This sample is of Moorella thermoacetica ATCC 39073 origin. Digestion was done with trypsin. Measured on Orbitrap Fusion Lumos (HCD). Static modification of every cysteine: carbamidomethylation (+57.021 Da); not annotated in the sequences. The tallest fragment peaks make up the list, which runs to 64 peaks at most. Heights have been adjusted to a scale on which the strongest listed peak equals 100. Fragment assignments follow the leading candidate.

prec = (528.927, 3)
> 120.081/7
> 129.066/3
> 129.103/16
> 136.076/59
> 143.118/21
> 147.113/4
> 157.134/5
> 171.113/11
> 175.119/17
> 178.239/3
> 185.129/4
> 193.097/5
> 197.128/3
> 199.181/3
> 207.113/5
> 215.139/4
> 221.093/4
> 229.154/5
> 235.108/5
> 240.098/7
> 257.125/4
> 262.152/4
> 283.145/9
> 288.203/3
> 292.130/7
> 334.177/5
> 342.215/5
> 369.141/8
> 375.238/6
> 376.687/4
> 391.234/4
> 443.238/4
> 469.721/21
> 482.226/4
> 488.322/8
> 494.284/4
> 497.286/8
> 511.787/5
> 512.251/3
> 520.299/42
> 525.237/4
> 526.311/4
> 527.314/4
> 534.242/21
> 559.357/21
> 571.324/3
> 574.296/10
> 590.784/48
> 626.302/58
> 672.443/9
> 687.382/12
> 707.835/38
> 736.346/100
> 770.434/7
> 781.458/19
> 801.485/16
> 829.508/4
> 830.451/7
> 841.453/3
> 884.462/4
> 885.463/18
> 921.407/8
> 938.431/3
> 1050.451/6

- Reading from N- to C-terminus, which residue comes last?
  Arginine, written R.

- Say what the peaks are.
  y1 (175.12) | y3 (494.28) | y5++ (376.69) | y7 (938.43) | y7++ (469.72) | y8++ (534.24) | y9++ (590.78) | y10++ (626.30) | y11++ (707.84) | y12++ (736.35) | b2 (171.11) | b3 (334.18) | y7-NH3 (921.41) | y8-NH3 (1050.45) | y8-H2O++ (525.24) | a2 (143.12) | int(AL-CO) (157.13) | int(AL) (185.13) | int(GY-CO) (193.10) | int(YA-CO) (207.11) | int(GY) (221.09) | int(YA) (235.11) | int(GYA) (292.13) | Y immonium (136.08)

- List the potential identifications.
  LGYALEGEEEYRR (prob. 0.99)
Another precursor seems to contribute: QQEIALISR (2+, m/z 529.31): b2 (257.13) | y2 (262.15) | y3 (375.24) | y4 (488.32) | y5 (559.36) | y6 (672.44) | y7 (801.49)